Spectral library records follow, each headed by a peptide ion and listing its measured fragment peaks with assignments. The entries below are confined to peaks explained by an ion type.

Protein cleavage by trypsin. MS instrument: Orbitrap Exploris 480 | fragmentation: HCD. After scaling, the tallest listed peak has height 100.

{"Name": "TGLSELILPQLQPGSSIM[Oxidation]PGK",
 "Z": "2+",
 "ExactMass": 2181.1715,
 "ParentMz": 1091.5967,
 "ions": [[129.1014, 16.00, "y1-H2O"], [147.1121, 11.60, "y1"], [201.1229, 10.13, "int. LS"], [204.1335, 6.56, "y2"], [217.0802, 10.05, "int. SE"], [226.1173, 6.71, "int. PQ"], [243.1340, 5.24, "int. EL"], [254.1490, 6.62, "b3-H2O"], [272.1609, 7.46, "b3"], [301.1857, 22.30, "y3"], [312.1537, 7.63, "int. LSE-H2O"], [330.1635, 14.95, "int. LSE"], [341.1820, 5.45, "b4-H2O"], [359.1885, 5.68, "b4"], [387.1877, 6.54, "int. GLSE"], [448.2177, 9.64, "y4"], [467.2584, 10.82, "int. PQLQ"], [470.2228, 21.69, "b5-H2O"], [488.2326, 15.65, "b5"], [573.3250, 14.01, "a6"], [583.3074, 31.01, "b6-H2O"], [589.2624, 7.84, "int. PGSSIM[Oxidation]"], [601.3179, 37.21, "b6"], [678.3661, 8.83, "y13 2+"], [696.3918, 25.44, "b7-H2O"], [714.3990, 33.15, "b7"], [809.4708, 8.97, "b8-H2O"], [825.4432, 19.92, "y9-CH4SO"], [827.4749, 9.15, "b8"], [889.4380, 53.03, "y9"], [1000.4780, 9.04, "y10-NH3"], [1017.5057, 5.38, "y10"], [1130.5724, 8.51, "y11"], [1291.6951, 47.39, "y13-CH4SO"], [1338.6969, 6.46, "y13-NH3"], [1355.6917, 100.00, "y13"], [1468.7687, 23.41, "y14"], [1581.8445, 8.06, "y15"]]}
Confidence in the match: confident

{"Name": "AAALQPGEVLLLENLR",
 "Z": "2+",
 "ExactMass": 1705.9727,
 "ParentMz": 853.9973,
 "ions": [[143.0806, 10.87, "b2"], [155.0802, 3.08, "int. PG"], [157.1329, 7.45, "int. AL-CO"], [175.1175, 8.56, "y1"], [185.1272, 8.90, "int. AL"], [187.0703, 4.47, "int. GE"], [201.1220, 4.59, "int. EV-CO"], [214.1169, 42.72, "b3"], [228.1315, 6.79, "int. NL"], [229.1168, 3.76, "int. EV"], [242.1479, 9.68, "int. LQ"], [284.1220, 3.41, "int. PGE"], [286.1383, 3.93, "int. GEV"], [299.2061, 8.61, "a4"], [313.1853, 4.01, "int. ALQ"], [327.2001, 11.74, "b4"], [383.1892, 3.05, "int. PGEV"], [384.2211, 4.69, "int. AALQ"], [531.2827, 3.60, "y4"], [681.8814, 5.19, "y12-H2O 2+"], [757.4571, 6.18, "y6"], [870.5436, 6.80, "y7"], [969.5973, 5.28, "y8"], [1252.7166, 100.00, "y11"], [1363.7325, 7.04, "y12-NH3"], [1380.7708, 9.56, "y12"]]}
Confidence in the match: confident

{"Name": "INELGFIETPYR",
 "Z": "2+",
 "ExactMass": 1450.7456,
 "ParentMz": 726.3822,
 "ions": [[120.0798, 60.50, "immonium F"], [136.0746, 47.02, "immonium Y"], [143.1166, 7.60, "int. LG-CO"], [171.1118, 6.52, "int. LG"], [175.1176, 11.40, "y1"], [200.1379, 8.90, "a2"], [211.1062, 11.13, "b2-NH3"], [215.1374, 19.17, "int. EL-CO"], [216.0960, 5.73, "int. NE-CO"], [226.0807, 6.44, "int. NE-H2O"], [228.1326, 48.41, "b2"], [243.1321, 9.03, "int. EL"], [244.0909, 26.64, "int. NE"], [300.1537, 4.69, "int. ELG"], [329.1813, 5.33, "a3"], [339.1631, 5.22, "b3-H2O"], [340.1466, 13.10, "b3-NH3"], [357.1741, 50.34, "b3"], [414.1931, 5.28, "int. NELG"], [418.2053, 11.05, "y3-NH3"], [435.2325, 12.15, "y3"], [510.2534, 5.56, "b5-NH3"], [536.2789, 20.89, "y4"], [665.3209, 27.54, "y5"], [778.4037, 28.76, "y6"], [925.4703, 23.03, "y7"], [982.4917, 100.00, "y8"], [1095.5762, 39.45, "y9"], [1224.6138, 25.76, "y10"], [1338.6609, 9.94, "y11"]]}
Confidence in the match: confident